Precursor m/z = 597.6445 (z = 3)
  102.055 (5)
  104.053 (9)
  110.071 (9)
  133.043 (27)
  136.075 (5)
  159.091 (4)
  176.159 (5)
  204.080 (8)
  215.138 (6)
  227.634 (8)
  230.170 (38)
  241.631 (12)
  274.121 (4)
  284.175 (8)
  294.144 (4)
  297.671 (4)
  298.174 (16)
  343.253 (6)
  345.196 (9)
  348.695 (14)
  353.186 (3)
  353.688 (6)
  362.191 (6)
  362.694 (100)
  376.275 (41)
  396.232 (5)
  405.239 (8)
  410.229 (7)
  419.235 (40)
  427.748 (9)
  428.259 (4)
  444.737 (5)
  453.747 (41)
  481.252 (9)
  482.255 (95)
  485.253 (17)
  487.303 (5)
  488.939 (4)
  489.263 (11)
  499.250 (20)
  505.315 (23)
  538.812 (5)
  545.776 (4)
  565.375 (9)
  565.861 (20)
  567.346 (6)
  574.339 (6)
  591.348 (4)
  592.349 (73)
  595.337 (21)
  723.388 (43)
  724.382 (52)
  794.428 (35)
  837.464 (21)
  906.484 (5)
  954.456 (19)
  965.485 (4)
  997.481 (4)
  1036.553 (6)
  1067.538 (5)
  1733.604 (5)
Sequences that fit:
1. [+229.1629]-DHIELC[+57.0215]AMSEK[+229.1629] 99%
Theoretical neutral mass: 1789.9108 Da
Species: Gallus gallus
Stretches of unproven order: none
Peak assignments: y(1) +K[+229.1629] (376.275), y(2) +E (505.315), y(3) +S (592.349), y(4) +M (723.388), y(5) +A (794.428), y(6) +C[+57.0215] (954.456), y(7) +L (1067.538), b(1) +[+229.1629]-D (345.196), b(2) +H (482.255), b(2)^2 (241.631), b(3) +I (595.337), b(3)^2 (298.174), b(4) +E (724.382), b(4)^2 (362.694), b(5) +L (837.464), b(5)^2 (419.235), b(6)^2 +C[+57.0215] (499.250), y(2)-18 (487.303), y(3)-18 (574.339), b(4)-18^2 (353.688), b(5)-18^2 (410.229), a(3) (567.346), int(LC[+57.0215]) (274.121), immonium E (102.055), immonium M (104.053), immonium H (110.071), immonium C(cam) (133.043), cleaved tag (230.170)

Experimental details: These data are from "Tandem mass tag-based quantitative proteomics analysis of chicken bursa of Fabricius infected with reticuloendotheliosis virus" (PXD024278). The sample originates from Gallus gallus. The study examines how reticuloendotheliosis virus infection changes the proteome of the chicken bursa of Fabricius over time. Uninfected control chickens were compared with chickens 7, 14, 21 and 28 days after intraperitoneal infection, three chickens per group, using TMT labelling with all groups pooled in each multiplexed set. Sample conditions: strain: specific-pathogen-free chicken; material: bursa of Fabricius; fraction: 5. The sample was digested using trypsin. MS/MS on Q Exactive Plus, fragmentation by HCD.